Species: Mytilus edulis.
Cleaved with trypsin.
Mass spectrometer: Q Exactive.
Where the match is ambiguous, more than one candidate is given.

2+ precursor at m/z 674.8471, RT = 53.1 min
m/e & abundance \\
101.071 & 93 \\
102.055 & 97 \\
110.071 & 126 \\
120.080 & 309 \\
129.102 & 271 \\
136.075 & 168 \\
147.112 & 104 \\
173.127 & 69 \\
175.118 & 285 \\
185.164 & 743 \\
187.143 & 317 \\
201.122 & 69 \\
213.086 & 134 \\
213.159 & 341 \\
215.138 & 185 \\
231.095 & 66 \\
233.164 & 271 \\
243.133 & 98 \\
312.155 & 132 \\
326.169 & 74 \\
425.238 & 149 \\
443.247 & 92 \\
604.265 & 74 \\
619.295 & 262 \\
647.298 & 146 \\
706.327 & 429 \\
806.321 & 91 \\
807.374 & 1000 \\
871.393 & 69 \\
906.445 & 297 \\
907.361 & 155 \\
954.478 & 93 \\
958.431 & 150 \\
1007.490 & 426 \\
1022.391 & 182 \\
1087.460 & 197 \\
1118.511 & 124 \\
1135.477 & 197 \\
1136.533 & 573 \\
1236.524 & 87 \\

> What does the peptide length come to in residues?
It contains 12 residues.

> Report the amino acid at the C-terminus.
R = arginine.

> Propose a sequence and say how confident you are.
1) VIETVTSGMQQR, 99%

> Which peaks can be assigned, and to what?
Imm-Q = 101.071, Imm-E = 102.055, int. TV-28 = 173.127, y1 = 175.118, a2 = 185.164, int. TV = 201.122, int. ET-18 = 213.086, b2 = 213.159, int. IE-28 = 215.138, int. ET = 231.095, int. IE = 243.133, b4-18 = 425.238, b4 = 443.247, y5 = 619.295, y6 = 706.327, y7 = 807.374, y8 = 906.445, y9 = 1007.490, y10-18 = 1118.511, y10 = 1136.533

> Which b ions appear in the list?
b2 and b4.

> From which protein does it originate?
Coactosin-like protein (MEDL_36084, A0A8S3SND5), residues 145 to 156; it is shared, with other genes numbering 1.